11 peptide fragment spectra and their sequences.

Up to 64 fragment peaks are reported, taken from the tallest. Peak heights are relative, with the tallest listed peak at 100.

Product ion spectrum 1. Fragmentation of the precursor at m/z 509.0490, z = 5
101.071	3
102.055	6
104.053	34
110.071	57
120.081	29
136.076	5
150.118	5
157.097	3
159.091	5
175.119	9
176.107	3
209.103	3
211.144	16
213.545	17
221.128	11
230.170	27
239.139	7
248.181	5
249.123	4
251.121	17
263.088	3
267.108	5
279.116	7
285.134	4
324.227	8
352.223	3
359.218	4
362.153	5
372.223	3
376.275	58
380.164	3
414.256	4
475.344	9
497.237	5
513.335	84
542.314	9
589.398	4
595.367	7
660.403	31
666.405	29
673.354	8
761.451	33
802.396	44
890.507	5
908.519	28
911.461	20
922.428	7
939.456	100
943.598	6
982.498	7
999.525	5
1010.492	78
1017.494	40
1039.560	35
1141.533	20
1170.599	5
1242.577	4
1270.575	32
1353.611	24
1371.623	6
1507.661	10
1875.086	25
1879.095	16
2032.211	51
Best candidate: [TMT6plex]-PSQMEHAMETMMFTFHK[TMT6plex]
Confidence: almost certain
Runners-up: none
What each peak is: 376.275 [y1], 513.335 [y2], 660.403 [y3], 761.451 [y4], 908.519 [y5], 1039.560 [y6], 1170.599 [y7], 414.256 [b2], 542.314 [b3], 673.354 [b4], 802.396 [b5], 939.456 [b6], 1010.492 [b7], 1141.533 [b8], 1270.575 [b9], 1371.623 [b10], 372.223 [y4-H2O^2], 890.507 [y5-H2O], 922.428 [b6-NH3], 497.237 [b7-NH3^2], 1353.611 [b10-H2O], 911.461 [a6], 982.498 [a7], 1242.577 [a9], 209.103 [internal HA], 221.128 [internal FT-CO], 249.123 [internal FT], 251.121 [internal MF-CO], 263.088 [internal MM], 267.108 [internal EH], 279.116 [internal MF], 285.134 [internal FH], 362.153 [internal MFT-H2O], 380.164 [internal MFT], 101.071 [Imm-Q], 102.055 [Imm-E], 104.053 [Imm-M], 110.071 [Imm-H], 120.081 [Imm-F], 230.170 [whole tag]

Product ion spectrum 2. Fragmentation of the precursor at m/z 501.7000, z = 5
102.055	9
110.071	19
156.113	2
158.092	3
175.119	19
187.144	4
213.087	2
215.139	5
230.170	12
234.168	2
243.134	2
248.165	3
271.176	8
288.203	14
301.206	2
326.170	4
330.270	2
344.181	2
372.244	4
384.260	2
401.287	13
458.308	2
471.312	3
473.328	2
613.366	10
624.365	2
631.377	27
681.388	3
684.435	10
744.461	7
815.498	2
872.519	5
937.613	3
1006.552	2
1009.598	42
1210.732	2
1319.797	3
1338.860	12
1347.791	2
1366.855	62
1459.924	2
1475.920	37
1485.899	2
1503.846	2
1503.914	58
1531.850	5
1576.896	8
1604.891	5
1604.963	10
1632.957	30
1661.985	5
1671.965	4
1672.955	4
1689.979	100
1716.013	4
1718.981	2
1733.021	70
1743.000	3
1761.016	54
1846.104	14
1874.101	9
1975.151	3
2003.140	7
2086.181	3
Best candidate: [TMT6plex]-AAVGRPLDK[TMT6plex]HEGALETLLR
Confidence: almost certain
Runners-up: none
What each peak is: 175.119 [y1], 288.203 [y2], 401.287 [y3], 631.377 [y5], 744.461 [y6], 815.498 [y7], 872.519 [y8], 301.206 [b1], 372.244 [b2], 471.312 [b3], 684.435 [b5], 1009.598 [b8], 1366.855 [b9], 1503.914 [b10], 1632.957 [b11], 1689.979 [b12], 1761.016 [b13], 1874.101 [b14], 2003.140 [b15], 158.092 [y1-NH3], 271.176 [y2-NH3], 384.260 [y3-NH3], 613.366 [y5-H2O], 1485.899 [b10-H2O], 1671.965 [b12-H2O], 1672.955 [b12-NH3], 1743.000 [b13-H2O], 2086.181 [b16-H2O], 1338.860 [a9], 1475.920 [a10], 1604.963 [a11], 1661.985 [a12], 1733.021 [a13], 1846.104 [a14], 1975.151 [a15], 187.144 [internal TL-CO], 215.139 [internal TL], 243.134 [internal LE], 326.170 [internal PLD], 344.181 [internal LET], 624.365 [internal K[TMT6plex]HE], 681.388 [internal K[TMT6plex]HEG], 102.055 [Imm-E], 110.071 [Imm-H], 230.170 [whole tag]

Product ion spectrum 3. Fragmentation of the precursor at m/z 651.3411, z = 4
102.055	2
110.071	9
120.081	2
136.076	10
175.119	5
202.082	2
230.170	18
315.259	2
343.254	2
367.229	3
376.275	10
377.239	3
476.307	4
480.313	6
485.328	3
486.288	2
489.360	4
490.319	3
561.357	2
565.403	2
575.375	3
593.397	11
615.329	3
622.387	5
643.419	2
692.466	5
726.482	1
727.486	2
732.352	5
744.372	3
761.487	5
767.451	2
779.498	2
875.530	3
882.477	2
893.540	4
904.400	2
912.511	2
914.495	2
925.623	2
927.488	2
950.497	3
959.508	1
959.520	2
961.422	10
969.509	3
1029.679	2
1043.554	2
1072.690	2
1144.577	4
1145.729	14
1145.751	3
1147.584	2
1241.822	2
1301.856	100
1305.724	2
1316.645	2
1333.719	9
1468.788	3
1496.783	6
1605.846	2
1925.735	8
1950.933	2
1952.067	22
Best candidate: [TMT6plex]-ANAEEMTK[TMT6plex]YHSDDYIK[TMT6plex]
Confidence: almost certain
Runners-up: none
What each peak is: 376.275 [y1], 489.360 [y2], 767.451 [y4], 882.477 [y5], 969.509 [y6], 486.288 [b3], 615.329 [b4], 744.372 [b5], 1333.719 [b8], 1496.783 [b9], 1950.933 [b13], 1305.724 [a8], 1468.788 [a9], 102.055 [Imm-E], 110.071 [Imm-H], 136.076 [Imm-Y], 230.170 [whole tag]

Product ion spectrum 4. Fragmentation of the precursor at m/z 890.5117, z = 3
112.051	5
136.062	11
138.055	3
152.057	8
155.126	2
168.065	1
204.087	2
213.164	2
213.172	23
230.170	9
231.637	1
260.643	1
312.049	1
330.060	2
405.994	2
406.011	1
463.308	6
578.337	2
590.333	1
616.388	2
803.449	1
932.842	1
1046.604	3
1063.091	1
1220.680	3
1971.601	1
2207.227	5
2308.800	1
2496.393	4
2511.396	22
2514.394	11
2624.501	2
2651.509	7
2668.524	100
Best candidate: [TMT6plex]-TTIK[TMT6plex]EISMQK[TMT6plex]EDDSK[TMT6plex]
Confidence: highly likely
Runners-up: none
What each peak is: 463.308 [y2], 578.337 [y3], 590.333 [y6^2], 1063.091 [y12^2], 616.388 [b7^2], 1046.604 [b12^2], 2207.227 [b13], 230.170 [whole tag]

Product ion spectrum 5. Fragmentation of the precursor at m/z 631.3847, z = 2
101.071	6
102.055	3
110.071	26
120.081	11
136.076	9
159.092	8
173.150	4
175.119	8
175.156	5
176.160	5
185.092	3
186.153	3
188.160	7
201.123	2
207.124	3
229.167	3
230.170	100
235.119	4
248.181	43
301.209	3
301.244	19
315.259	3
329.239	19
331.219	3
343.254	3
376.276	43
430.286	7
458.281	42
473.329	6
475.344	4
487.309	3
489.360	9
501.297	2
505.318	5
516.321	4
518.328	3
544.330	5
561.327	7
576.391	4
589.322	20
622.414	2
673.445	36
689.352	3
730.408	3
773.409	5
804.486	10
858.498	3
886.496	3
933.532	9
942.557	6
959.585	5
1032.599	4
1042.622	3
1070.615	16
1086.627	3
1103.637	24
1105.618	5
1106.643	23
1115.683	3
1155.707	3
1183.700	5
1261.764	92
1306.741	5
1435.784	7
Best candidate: [TMT6plex]-VEMPSLK[TMT6plex]
Confidence: almost certain
Runners-up: none
What each peak is: 376.276 [y1], 489.360 [y2], 576.391 [y3], 673.445 [y4], 804.486 [y5], 933.532 [y6], 329.239 [b1], 458.281 [b2], 589.322 [b3], 773.409 [b5], 886.496 [b6], 301.244 [a1], 430.286 [a2], 561.327 [a3], 858.498 [a6], 1261.764 [p], 102.055 [Imm-E], 230.170 [whole tag]

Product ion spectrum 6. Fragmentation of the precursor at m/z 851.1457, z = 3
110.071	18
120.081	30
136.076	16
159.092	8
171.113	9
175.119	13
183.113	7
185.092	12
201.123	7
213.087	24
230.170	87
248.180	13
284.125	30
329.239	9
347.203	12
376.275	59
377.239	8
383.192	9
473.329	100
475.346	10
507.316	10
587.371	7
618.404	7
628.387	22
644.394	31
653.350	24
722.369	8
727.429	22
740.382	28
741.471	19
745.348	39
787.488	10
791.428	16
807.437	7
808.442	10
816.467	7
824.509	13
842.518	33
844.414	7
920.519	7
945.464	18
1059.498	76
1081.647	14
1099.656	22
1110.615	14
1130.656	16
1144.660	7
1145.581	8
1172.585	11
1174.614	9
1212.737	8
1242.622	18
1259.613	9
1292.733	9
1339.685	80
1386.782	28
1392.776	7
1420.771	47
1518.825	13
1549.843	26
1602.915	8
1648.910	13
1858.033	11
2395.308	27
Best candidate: [TMT6plex]-VLGELTISGLPPTVTVPEGDTAR
Confidence: almost certain
Runners-up: none
What each peak is: 175.119 [y1], 347.203 [y3], 745.348 [y7], 844.414 [y8], 945.464 [y9], 1145.581 [y11], 1242.622 [y12], 1339.685 [y13], 329.239 [b1], 628.387 [b4], 741.471 [b5], 842.518 [b6], 1099.656 [b9], 1212.737 [b10], 824.509 [b6-H2O], 1081.647 [b9-H2O], 284.125 [internal PEG], 383.192 [internal VPEG], 230.170 [whole tag]

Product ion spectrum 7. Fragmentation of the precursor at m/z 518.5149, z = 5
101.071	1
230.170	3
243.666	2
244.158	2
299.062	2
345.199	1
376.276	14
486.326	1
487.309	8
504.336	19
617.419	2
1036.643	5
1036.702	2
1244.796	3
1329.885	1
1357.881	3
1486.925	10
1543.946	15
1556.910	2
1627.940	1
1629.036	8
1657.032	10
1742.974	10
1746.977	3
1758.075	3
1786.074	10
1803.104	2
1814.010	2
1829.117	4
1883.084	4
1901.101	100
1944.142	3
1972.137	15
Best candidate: [TMT6plex]-DAK[TMT6plex]NK[TMT6plex]LEGLEDALQK[TMT6plex]
Confidence: almost certain
Runners-up: none
What each peak is: 376.276 [y1], 504.336 [y2], 617.419 [y3], 345.199 [b1], 1244.796 [b5], 1357.881 [b6], 1486.925 [b7], 1543.946 [b8], 1657.032 [b9], 1786.074 [b10], 1901.101 [b11], 1972.137 [b12], 486.326 [y2-H2O], 487.309 [y2-NH3], 244.158 [y2-NH3^2], 1883.084 [b11-H2O], 1329.885 [a6], 1629.036 [a9], 1758.075 [a10], 1944.142 [a12], 101.071 [Imm-Q], 230.170 [whole tag]

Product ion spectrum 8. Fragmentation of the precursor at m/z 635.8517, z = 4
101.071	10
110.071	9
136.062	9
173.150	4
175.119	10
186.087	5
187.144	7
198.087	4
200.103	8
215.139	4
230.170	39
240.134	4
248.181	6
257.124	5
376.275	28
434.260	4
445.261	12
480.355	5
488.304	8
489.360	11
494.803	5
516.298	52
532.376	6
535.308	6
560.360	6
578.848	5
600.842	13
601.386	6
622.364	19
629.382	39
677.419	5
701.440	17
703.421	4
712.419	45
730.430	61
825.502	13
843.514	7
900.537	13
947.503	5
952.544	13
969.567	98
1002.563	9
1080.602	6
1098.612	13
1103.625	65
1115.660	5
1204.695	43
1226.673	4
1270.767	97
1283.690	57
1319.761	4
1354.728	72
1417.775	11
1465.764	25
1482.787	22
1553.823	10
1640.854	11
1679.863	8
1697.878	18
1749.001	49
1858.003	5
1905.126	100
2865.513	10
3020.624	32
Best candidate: [TMT6plex]-TNAITLGSAQAGQEPGPGEK[TMT6plex]R
Confidence: almost certain
Runners-up: none
What each peak is: 175.119 [y1], 532.376 [y2], 969.567 [y7], 1098.612 [y8], 1226.673 [y9], 1283.690 [y10], 1354.728 [y11], 1482.787 [y12], 1553.823 [y13], 1640.854 [y14], 1697.878 [y15], 445.261 [b2], 516.298 [b3], 629.382 [b4], 730.430 [b5], 843.514 [b6], 900.537 [b7], 952.544 [y7-NH3], 1080.602 [y8-H2O], 1465.764 [y12-NH3], 1679.863 [y15-H2O], 947.503 [y17-H2O^2], 712.419 [b5-H2O], 825.502 [b6-H2O], 488.304 [a3], 601.386 [a4], 186.087 [internal NA], 187.144 [internal IT-CO], 200.103 [internal AQ], 215.139 [internal IT], 257.124 [internal QAG], 101.071 [Imm-Q], 230.170 [whole tag]

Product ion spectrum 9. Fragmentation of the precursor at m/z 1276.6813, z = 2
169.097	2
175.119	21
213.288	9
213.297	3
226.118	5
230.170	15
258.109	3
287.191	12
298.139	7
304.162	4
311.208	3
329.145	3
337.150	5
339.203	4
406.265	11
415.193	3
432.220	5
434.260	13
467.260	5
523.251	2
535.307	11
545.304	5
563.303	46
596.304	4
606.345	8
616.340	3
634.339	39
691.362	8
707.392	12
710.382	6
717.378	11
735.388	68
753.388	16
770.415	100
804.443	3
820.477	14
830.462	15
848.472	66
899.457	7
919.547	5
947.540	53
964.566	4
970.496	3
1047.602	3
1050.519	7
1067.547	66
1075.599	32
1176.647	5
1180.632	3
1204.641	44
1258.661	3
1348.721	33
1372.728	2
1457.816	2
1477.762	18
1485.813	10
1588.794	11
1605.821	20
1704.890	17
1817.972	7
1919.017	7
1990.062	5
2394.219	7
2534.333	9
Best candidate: [TMT6plex]-GFEATLVQEAPIPAEPGALQER
Confidence: almost certain
Runners-up: none
What each peak is: 175.119 [y1], 304.162 [y2], 432.220 [y3], 545.304 [y4], 616.340 [y5], 770.415 [y7], 899.457 [y8], 970.496 [y9], 1067.547 [y10], 1180.632 [y11], 1348.721 [y13], 1477.762 [y14], 1605.821 [y15], 1704.890 [y16], 1817.972 [y17], 1919.017 [y18], 1990.062 [y19], 287.191 [b1], 434.260 [b2], 563.303 [b3], 634.339 [b4], 735.388 [b5], 848.472 [b6], 947.540 [b7], 1075.599 [b8], 1204.641 [b9], 1372.728 [b11], 1485.813 [b12], 415.193 [y3-NH3], 753.388 [y7-NH3], 1050.519 [y10-NH3], 1588.794 [y15-NH3], 717.378 [b5-H2O], 830.462 [b6-H2O], 1258.661 [b10-NH3], 406.265 [a2], 535.307 [a3], 606.345 [a4], 707.392 [a5], 820.477 [a6], 919.547 [a7], 1047.602 [a8], 1176.647 [a9], 1457.816 [a12], 169.097 [internal AP], 226.118 [internal PGA], 258.109 [internal QE], 298.139 [internal EAP], 329.145 [internal QEA], 339.203 [internal PGAL], 467.260 [internal PGALQ], 523.251 [internal PAEPGA], 596.304 [internal PGALQE], 230.170 [whole tag]

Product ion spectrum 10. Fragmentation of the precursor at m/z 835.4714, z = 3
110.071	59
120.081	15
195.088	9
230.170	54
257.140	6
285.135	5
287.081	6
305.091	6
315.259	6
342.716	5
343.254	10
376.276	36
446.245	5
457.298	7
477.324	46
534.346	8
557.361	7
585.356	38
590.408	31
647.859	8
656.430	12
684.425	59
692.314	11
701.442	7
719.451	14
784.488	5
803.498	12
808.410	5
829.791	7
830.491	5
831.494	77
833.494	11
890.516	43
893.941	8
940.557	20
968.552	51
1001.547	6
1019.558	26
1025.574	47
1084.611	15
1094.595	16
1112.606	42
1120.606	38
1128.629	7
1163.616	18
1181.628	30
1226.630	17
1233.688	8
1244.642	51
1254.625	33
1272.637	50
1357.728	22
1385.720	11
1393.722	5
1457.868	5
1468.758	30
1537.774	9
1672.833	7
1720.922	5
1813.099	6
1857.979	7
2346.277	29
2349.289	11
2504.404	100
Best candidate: [TMT6plex]-TDMDQIITSK[TMT6plex]EHLASK[TMT6plex]
Confidence: highly likely
Runners-up: none
What each peak is: 376.276 [y1], 534.346 [y3], 784.488 [y5], 1813.099 [y12], 446.245 [b2], 692.314 [b4], 1720.922 [b11], 1857.979 [b12], 829.791 [p-NH3^3], 2504.404 [p], 110.071 [Imm-H], 230.170 [whole tag]

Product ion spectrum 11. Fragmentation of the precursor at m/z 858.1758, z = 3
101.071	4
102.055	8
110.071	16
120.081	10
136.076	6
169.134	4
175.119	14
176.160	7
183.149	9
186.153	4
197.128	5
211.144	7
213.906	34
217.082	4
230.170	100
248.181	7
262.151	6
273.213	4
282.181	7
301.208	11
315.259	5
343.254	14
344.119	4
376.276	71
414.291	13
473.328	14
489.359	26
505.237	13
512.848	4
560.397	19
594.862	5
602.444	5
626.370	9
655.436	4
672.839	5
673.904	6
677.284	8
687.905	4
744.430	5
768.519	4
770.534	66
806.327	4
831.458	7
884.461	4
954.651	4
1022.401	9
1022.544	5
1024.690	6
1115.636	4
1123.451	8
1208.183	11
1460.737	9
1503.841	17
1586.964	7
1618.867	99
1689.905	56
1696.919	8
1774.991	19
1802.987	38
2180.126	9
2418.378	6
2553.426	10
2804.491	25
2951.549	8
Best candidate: [TMT6plex]-LC[Carbamidomethyl]IQSK[TMT6plex]WEDAIPLALK[TMT6plex]
Confidence: almost certain
Runners-up: none
What each peak is: 376.276 [y1], 489.359 [y2], 560.397 [y3], 770.534 [y5], 954.651 [y7], 1115.636 [y15^2], 343.254 [b1], 744.430 [b4], 831.458 [b5], 594.862 [b6^2], 687.905 [b7^2], 1503.841 [b8], 1618.867 [b9], 1689.905 [b10], 1802.987 [b11], 315.259 [a1], 1774.991 [a11], 183.149 [internal IP-CO], 211.144 [internal IP], 282.181 [internal AIP], 101.071 [Imm-Q], 102.055 [Imm-E], 230.170 [whole tag]

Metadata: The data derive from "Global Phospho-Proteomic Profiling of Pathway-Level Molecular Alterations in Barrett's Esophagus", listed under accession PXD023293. Sampled organism(s): Homo sapiens. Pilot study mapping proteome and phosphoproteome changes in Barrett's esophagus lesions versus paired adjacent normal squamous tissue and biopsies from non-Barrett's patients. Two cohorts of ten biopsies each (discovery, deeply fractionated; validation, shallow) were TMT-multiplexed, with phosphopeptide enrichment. enzyme=trypsin. The peptides were measured on Q Exactive HF-X. Note that fragments of known charge are reported as if singly charged.